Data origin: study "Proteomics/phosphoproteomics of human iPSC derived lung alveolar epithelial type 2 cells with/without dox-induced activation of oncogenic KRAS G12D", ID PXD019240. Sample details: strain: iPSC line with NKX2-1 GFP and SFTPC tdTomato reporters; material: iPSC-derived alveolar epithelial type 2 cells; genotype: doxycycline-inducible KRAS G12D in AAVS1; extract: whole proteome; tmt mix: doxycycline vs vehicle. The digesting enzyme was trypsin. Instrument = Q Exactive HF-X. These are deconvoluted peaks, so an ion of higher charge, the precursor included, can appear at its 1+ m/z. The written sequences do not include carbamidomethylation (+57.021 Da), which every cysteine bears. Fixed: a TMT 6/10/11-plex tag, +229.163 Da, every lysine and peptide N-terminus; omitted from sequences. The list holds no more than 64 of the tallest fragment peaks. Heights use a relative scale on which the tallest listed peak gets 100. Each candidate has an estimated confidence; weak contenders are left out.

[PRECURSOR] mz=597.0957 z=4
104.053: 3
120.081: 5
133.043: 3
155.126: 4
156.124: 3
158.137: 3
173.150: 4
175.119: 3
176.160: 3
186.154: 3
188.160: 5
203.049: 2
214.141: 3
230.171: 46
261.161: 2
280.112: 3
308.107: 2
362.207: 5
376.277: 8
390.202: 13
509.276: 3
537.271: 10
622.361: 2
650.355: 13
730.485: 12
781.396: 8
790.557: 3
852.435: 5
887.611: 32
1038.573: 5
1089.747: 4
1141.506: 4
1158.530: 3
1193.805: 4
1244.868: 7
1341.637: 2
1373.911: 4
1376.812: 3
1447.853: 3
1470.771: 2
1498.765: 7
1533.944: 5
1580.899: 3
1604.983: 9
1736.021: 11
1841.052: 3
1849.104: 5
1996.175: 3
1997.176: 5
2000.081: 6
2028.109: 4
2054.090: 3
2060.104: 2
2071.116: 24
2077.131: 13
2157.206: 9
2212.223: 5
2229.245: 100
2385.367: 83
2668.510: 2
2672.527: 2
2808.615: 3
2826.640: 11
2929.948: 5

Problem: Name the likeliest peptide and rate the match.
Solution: CFLMACEKPGKK
Certainty: 0.99

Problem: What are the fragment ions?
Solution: precursor = 2385.367, tag ion = 230.171, y4 = 887.611, b1 = 390.202, b3 = 650.355, y9 = 1736.021, b2 = 537.271, y8 = 1604.983, b4 = 781.396, y1 = 376.277, y5 = 1244.868, b8 = 1498.765, y10 = 1849.104, a1 = 362.207, b5 = 852.435, y11 13C = 1997.176, y7 = 1533.944, F immonium = 120.081, b7 = 1141.506, y6 = 1373.911, y11 = 1996.175, M immonium = 104.053, a2 = 509.276, y3 = 790.557, C(cam) immonium = 133.043, a3 = 622.361, a8 = 1470.771

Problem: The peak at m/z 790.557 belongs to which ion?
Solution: The signal at m/z 790.557 corresponds to y3, namely the last 3 residues (GKK), charge 1+.

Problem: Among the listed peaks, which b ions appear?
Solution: b1, b2, b3, b4, b5, b7 and b8.